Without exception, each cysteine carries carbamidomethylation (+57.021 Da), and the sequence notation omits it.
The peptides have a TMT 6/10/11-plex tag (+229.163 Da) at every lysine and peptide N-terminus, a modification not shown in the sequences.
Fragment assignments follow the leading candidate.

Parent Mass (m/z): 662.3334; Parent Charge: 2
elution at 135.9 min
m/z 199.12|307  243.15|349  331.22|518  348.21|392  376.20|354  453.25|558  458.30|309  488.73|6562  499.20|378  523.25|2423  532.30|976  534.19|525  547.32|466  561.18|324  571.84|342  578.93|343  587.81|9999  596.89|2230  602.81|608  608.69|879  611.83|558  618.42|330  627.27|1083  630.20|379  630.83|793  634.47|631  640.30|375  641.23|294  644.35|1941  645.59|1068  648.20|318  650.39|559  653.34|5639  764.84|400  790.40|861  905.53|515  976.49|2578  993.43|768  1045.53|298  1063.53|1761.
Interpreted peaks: 348.21 y3; 534.19 y5; 993.43 y9; 331.22 b1; 499.20 b3; 627.27 b4; 790.40 b5; 905.53 b6; 976.49 b7; 1063.53 b8; 243.15 y2-H2O; 1045.53 b8-H2O; 653.34 p-H2O(2+)
Peptide: TPAQYDASEL
Conf.: 0.99
Competing matches: none found
Mods: only the fixed ones; Molecular formula: C55[13C]4H91N12[15N]O21; Mass error: -2.6 ppm; Share of listed intensity explained: 31%; Bonds covered: 7 of 9; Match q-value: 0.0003; Termini: one end was not made by the enzyme; Order taken from the database: P2-A3, E9-L10

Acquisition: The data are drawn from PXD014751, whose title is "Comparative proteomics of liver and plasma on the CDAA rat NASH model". The sample was sourced from Rattus norvegicus. Recorded for this sample: strain: Han Wistar (RjHan:WI); time: 12 weeks on diet; diet: CDAA and CSAA animals mixed in one TMT plex. Digestion: trypsin. Note that the data were acquired on Orbitrap Fusion Lumos with CID fragmentation. Fragment tolerance: 0.5 m/z.